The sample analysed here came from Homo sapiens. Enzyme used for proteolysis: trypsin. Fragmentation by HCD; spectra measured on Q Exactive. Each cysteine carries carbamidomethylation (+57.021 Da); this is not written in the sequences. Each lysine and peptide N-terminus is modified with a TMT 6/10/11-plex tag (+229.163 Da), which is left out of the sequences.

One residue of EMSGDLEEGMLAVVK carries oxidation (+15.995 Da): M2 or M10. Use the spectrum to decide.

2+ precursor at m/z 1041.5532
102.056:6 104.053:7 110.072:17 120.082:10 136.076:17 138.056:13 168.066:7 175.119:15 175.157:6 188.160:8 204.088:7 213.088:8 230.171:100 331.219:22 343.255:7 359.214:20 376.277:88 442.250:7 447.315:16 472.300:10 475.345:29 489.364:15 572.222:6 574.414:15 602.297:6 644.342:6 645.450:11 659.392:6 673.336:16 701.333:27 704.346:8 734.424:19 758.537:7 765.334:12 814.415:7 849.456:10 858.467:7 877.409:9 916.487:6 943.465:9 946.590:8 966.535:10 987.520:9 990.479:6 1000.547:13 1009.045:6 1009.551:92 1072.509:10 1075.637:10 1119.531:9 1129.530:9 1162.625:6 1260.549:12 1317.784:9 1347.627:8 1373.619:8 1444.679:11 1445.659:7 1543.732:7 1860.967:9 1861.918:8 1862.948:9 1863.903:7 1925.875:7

The fragment evidence, b5 at 765.334, y8 at 1075.637 and y10 at 1317.784, agrees with M2 but not with M10. The modification is on M2: EM(+15.99)SGDLEEGMLAVVK.

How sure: 99%
Marked peaks: 376.277: y1, 475.345: y2, 574.414: y3, 645.450: y4, 758.537: y5, 946.590: y7, 1075.637: y8, 1317.784: y10, 659.392: y10^2, 359.214: b1, 765.334: b5, 442.250: b2-CH4SO, 701.333: b5-CH4SO, 814.415: b6-CH4SO, 943.465: b7-CH4SO, 1072.509: b8-CH4SO, 1129.530: b9-CH4SO, 1444.679: b12-CH4SO, 331.219: a1, 1009.551: precursor-CH4SO^2, 102.056: E immonium, 104.053: M immonium, 230.171: cleaved tag